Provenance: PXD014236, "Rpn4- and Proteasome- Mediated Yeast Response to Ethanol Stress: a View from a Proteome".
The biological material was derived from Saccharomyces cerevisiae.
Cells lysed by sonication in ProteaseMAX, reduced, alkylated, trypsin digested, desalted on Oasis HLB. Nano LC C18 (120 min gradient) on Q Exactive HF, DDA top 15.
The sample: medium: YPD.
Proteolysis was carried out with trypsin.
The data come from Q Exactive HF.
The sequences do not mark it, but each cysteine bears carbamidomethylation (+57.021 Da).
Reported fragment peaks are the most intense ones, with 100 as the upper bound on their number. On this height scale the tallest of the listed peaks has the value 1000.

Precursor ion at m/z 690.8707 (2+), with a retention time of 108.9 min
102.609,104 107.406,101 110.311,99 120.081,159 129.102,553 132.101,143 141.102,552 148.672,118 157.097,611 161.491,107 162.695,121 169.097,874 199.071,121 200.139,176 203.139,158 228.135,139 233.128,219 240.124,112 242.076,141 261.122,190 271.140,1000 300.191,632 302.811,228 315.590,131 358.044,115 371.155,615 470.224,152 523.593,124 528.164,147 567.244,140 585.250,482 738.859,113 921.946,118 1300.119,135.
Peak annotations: 132.101 is y1 +L, 203.139 is y2 +A, 300.191 is y3 +P, 157.097 is b2 +GV, 271.140 is b3 +N, 129.102 is a2, 371.155 is int. PGTD, 470.224 is int. PGTDV, 585.250 is int. PGTDVD
ID: GVNLPGTDVDLPAL
Confidence: 60%
Neutral mass: 1379.727 Da